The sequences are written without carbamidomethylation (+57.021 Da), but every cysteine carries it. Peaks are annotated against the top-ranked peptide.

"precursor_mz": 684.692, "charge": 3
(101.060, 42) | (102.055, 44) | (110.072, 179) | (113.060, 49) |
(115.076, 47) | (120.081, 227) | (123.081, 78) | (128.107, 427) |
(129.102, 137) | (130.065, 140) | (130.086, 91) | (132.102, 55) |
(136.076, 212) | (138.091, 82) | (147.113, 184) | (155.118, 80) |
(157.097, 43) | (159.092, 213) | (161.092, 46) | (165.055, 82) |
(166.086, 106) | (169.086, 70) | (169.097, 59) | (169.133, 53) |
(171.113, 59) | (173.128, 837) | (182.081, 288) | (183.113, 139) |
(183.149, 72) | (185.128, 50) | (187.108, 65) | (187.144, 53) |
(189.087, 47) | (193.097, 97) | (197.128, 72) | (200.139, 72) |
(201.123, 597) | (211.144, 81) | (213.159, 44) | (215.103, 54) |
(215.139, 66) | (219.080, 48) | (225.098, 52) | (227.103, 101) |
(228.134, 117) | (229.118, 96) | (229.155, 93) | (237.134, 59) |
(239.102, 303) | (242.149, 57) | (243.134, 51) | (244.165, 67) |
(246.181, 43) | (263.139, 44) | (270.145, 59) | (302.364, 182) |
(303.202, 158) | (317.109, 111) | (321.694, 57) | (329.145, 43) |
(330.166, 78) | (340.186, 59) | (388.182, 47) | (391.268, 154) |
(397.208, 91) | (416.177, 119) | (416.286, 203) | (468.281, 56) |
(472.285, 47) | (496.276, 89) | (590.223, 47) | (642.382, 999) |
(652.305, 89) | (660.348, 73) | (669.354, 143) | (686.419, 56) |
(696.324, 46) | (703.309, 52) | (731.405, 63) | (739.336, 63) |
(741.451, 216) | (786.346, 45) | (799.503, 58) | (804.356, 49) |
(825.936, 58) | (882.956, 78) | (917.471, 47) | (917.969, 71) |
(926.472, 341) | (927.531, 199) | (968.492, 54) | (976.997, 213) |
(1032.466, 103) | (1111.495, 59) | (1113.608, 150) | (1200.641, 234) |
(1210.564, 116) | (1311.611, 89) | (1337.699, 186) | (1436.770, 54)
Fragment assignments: 102.06 (E immonium), 110.07 (H immonium), 129.10 (y1-H2O), 130.09 (y1-NH3), 147.11 (y1), 157.10 (int. GV), 159.09 (W immonium), 161.09 (int. TS-CO), 169.13 (int. VP-CO), 171.11 (int. LG), 173.13 (a2), 183.11 (b2-H2O), 187.11 (int. DV-CO), 189.09 (int. TS), 197.13 (int. VP), 201.12 (b2), 215.10 (int. DV), 215.14 (int. EL-CO), 225.10 (int. HS), 227.10 (int. PE), 229.16 (y2-NH3), 237.13 (int. VH), 243.13 (int. EL), 246.18 (y2), 270.15 (b3-H2O), 303.20 (y3), 317.11 (int. SND), 321.69 (y6++), 329.15 (int. NDV), 340.19 (int. PEL), 397.21 (int. PELG), 416.18 (int. SNDV), 416.29 (y4), 496.28 (int. PELGV), 642.38 (y6), 660.35 (y11-H2O++), 669.35 (y11++), 741.45 (y7), 825.94 (y14++), 882.96 (y15++), 917.47 (y16-H2O++), 917.97 (y16-H2O++ isotope), 926.47 (y16++), 927.53 (y8), 977.00 (y17++), 1113.61 (y9), 1200.64 (y10), 1311.61 (b11), 1337.70 (y11), 1436.77 (y12)
Suggested sequence: VTSNDVVHSWWVPELGVK 99%
Modifications: none; Formula: C95H142N24O27; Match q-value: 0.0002; Observed mass: 2051.054 Da

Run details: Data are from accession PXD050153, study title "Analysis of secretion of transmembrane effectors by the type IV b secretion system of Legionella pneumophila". The sample derives from Legionella pneumophila. Protein digestion was performed with trypsin. Acquired on Q Exactive with HCD.